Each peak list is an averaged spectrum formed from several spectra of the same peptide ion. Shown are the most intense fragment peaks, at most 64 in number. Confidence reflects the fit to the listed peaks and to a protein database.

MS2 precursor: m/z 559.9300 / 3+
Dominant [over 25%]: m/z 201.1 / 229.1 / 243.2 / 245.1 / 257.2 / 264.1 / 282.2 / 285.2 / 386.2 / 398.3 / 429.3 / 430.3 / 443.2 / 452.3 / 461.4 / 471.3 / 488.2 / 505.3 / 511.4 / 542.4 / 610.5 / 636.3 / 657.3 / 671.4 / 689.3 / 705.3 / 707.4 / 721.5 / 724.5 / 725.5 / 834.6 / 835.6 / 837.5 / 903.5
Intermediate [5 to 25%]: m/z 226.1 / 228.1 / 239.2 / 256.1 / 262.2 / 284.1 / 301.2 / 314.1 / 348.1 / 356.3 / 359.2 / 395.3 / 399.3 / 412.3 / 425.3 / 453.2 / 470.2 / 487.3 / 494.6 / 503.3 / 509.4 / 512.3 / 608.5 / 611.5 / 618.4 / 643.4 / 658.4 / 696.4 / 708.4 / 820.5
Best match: IDEIAEFLNQWGNE
Confidence: 0.65
Could also be: something unlisted, 0.35
Interpreted peaks:
201.1 a2
229.1 b2
262.2 y2
301.2 y3-H2O
471.3 b4
487.3 y4-H2O
505.3 y4
542.4 b5
671.4 b6

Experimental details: Organism(s): Escherichia coli. Spectra were acquired by HCD fragmentation. The fragment scans are low resolution (about ±0.5 m/z).